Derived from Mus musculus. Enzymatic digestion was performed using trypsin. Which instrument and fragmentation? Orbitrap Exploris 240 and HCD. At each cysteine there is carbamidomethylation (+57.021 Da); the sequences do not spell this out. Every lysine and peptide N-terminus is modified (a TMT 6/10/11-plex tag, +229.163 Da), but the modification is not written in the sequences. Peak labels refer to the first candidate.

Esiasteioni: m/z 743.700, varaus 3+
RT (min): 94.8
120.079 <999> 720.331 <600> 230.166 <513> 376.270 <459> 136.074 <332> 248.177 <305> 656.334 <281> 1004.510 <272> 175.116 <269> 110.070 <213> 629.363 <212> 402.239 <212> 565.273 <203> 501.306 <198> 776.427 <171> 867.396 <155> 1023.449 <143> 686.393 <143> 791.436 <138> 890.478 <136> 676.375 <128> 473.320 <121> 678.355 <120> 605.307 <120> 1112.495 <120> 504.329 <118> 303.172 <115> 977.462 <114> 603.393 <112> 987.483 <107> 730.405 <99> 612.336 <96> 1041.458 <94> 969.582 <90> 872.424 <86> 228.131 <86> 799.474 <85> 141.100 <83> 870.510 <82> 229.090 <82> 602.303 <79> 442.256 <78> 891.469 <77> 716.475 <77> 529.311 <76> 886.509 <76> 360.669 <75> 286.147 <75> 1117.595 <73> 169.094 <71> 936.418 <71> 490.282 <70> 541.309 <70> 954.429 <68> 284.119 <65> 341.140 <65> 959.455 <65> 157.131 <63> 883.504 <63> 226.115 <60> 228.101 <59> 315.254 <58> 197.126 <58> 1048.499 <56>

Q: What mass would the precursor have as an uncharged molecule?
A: 2228.078 Da, calculated as (m/z − 1.00728) × 3.

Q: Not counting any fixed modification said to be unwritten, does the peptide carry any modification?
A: Yes, specifically oxidation on M2 and deamidation on N3.

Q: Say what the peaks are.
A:
120.079 Imm-F
175.116 y1
228.131 int(LN)
229.090 int(NN)
230.166 intact tag
286.147 y2-NH3
303.172 y2
315.254 a1
402.239 y3
490.282 b2
501.306 y4
541.309 b3-CH4SO
605.307 b3
612.336 y5-NH3
629.363 y5
656.334 b4-CH4SO
720.331 b4
776.427 y6
867.396 b5
890.478 y7
936.418 b6-H2O
954.429 b6
977.462 b7-CH4SO
987.483 y8-NH3
1004.510 y8
1023.449 b7-H2O
1041.458 b7
1048.499 b8-CH4SO
1112.495 b8
1117.595 y9

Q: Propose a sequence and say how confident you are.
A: LM(+15.99)N(+0.98)DFSSALNNFQVVQR (99%)

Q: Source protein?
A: Syntaxin-12 (Stx12, Q9ER00), residues 106 to 122.

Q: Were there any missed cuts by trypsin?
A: It has none.

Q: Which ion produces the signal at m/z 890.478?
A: m/z 890.478 is y7: the last 7 residues (NFQVVQR), charge 1+.